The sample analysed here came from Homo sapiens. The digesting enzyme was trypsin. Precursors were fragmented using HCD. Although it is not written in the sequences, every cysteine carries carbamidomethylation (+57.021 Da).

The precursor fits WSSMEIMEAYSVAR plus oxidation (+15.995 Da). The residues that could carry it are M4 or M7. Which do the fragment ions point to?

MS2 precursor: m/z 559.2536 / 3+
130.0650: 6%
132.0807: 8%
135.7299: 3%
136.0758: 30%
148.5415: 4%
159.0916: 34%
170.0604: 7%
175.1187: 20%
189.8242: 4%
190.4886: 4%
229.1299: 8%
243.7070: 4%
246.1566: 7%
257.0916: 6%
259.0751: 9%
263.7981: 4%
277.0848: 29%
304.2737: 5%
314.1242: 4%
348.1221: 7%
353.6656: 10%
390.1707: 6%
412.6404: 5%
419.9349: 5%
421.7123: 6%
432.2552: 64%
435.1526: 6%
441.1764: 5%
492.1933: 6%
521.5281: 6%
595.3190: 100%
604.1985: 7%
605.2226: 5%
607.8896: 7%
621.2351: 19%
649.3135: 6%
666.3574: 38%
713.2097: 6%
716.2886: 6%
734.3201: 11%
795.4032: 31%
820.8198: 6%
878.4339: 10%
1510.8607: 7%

The signal assigned to b4 at 492.1933, b5 at 621.2351 and b6 at 734.3201 is compatible with M7 and not with M4. WSSMEIM(+15.99)EAYSVAR, with M7 as the site.

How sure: 99%
Ion assignments:
y1: 175.1187
y2: 246.1566
y4: 432.2552
y5: 595.3190
y6: 666.3574
y7: 795.4032
b4: 492.1933
b5: 621.2351
b6: 734.3201
y2-NH3: 229.1299
y8-CH4SO: 878.4339
M(+15.99)E-H2O internal: 259.0751
M(+15.99)E internal: 277.0848
SME internal: 348.1221
EIM(+15.99) internal: 390.1707
SSME internal: 435.1526
immonium Y: 136.0758
immonium W: 159.0916